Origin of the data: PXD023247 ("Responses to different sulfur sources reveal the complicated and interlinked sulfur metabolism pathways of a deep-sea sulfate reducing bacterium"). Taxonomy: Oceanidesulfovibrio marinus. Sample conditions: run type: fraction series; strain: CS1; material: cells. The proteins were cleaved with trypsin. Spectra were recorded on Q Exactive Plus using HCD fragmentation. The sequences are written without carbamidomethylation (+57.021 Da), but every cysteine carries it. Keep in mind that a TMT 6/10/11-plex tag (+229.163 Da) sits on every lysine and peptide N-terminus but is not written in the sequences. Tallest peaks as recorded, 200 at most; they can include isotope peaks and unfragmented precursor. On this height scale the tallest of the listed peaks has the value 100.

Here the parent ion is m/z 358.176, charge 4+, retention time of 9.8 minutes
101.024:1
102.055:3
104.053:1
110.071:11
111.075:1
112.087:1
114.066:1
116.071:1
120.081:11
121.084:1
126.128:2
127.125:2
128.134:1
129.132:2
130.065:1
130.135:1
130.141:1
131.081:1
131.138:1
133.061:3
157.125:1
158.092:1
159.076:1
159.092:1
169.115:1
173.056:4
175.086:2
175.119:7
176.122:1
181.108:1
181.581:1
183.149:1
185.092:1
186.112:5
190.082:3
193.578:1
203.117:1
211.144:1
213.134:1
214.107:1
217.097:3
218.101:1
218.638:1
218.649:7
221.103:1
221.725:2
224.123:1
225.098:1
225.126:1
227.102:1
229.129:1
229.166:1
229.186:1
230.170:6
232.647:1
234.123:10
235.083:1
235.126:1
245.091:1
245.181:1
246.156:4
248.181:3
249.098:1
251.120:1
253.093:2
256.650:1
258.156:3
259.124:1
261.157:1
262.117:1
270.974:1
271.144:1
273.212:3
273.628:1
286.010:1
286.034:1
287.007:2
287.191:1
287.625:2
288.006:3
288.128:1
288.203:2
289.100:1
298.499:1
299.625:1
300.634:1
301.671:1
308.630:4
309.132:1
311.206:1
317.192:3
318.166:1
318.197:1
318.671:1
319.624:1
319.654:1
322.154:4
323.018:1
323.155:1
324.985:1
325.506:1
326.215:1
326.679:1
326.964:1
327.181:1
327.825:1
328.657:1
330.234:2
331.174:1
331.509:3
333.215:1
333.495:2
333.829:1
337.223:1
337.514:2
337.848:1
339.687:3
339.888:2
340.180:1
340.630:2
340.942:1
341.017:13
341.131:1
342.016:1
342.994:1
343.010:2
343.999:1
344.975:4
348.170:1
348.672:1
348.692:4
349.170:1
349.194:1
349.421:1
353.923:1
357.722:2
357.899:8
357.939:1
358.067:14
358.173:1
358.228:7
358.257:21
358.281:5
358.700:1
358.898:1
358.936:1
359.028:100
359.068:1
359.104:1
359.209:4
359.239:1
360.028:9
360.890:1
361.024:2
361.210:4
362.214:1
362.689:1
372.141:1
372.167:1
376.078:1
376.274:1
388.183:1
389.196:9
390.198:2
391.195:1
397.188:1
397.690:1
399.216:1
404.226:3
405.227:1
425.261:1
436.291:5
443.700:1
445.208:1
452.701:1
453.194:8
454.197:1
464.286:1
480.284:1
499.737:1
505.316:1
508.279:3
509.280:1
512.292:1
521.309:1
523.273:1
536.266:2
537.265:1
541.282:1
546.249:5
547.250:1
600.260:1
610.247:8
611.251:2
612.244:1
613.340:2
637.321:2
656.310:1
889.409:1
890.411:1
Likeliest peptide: MFEHDHSAAR (confident, 99%)
Modifications: only the fixed ones
Formula: C58[13C]4H93N18[15N]O18S
Theoretical neutral mass: 1428.6771 Da
Explained intensity: 19%
Backbone bonds with an ion: 9 of 9
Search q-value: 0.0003
Organism: Oceanidesulfovibrio marinus
Observed mass: 1428.675 Da
Termini: one end was not made by the enzyme
Order not shown by the fragments: none
Peak labels: [(120.081, "imm. F"), (110.071, "imm. H"), (453.194, "y8-NH3²⁺"), (175.119, "y1"), (230.170, "tag ion"), (361.210, "b1"), (246.156, "y2"), (508.279, "b2"), (317.192, "y3"), (404.226, "y4"), (102.055, "imm. E"), (129.132, "reporter"), (126.128, "reporter"), (637.321, "b3"), (127.125, "reporter"), (445.208, "b5²⁺"), (397.188, "y7²⁺"), (131.138, "reporter"), (130.141, "reporter"), (541.282, "y5"), (128.134, "reporter"), (158.092, "y1-NH3"), (480.284, "a2"), (333.215, "a1"), (388.183, "y7-H2O²⁺"), (130.135, "reporter"), (112.087, "imm. R-NH3"), (509.280, "b2 13C"), (229.129, "y2-NH3"), (523.273, "y5-H2O"), (328.657, "y6²⁺"), (397.690, "y7²⁺ 13C"), (452.701, "y8-H2O²⁺"), (362.214, "b1 13C"), (656.310, "y6"), (176.122, "y1 13C"), (319.654, "y6-H2O²⁺"), (353.923, "prec-NH3⁴⁺"), (318.197, "y3 13C"), (889.409, "b5"), (271.144, "y5²⁺"), (111.075, "imm. H 13C"), (405.227, "y4 13C"), (104.053, "imm. M"), (121.084, "imm. F 13C"), (358.173, "prec⁴⁺")]